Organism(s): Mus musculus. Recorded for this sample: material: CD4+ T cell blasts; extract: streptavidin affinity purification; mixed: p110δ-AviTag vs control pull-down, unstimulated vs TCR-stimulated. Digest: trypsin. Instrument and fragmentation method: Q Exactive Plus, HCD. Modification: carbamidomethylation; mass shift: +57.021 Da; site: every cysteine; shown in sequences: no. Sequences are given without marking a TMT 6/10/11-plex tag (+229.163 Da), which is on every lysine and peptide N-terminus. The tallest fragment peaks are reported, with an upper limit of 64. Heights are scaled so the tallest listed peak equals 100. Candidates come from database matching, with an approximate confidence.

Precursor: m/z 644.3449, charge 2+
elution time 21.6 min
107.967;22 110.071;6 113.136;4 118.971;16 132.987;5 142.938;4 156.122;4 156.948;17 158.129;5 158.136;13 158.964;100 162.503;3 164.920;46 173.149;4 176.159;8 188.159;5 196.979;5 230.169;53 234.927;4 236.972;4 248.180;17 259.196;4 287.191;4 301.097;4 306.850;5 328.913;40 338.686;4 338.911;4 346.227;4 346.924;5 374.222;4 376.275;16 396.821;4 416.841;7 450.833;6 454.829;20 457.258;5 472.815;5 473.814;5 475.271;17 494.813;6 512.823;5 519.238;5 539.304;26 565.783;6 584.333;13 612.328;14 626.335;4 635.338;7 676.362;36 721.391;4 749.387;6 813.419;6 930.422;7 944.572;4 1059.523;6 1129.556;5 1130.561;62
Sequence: GSTHHM(diox)K
Confidence: 90%
Chemical formula: C48[13C]8H92N14[15N]2O16S
Calculated mass: 1286.6807 Da
Precursor mass error: -4.2 ppm
Bond coverage: 6 of 6
Observed mass: 1286.675 Da
Order taken from the database: none
Ion assignments: 376.275 is y1 +K; 539.304 is y2 +M(diox); 676.362 is y3 +H; 813.419 is y4 +H; 287.191 is b1 +G; 374.222 is b2 +S; 475.271 is b3 +T; 612.328 is b4 +H; 749.387 is b5 +H; 457.258 is b3-H2O; 259.196 is a1; 346.227 is a2; 584.333 is a4; 721.391 is a5; 635.338 is precursor-H2O^2; 110.071 is imm. H; 230.169 is intact tag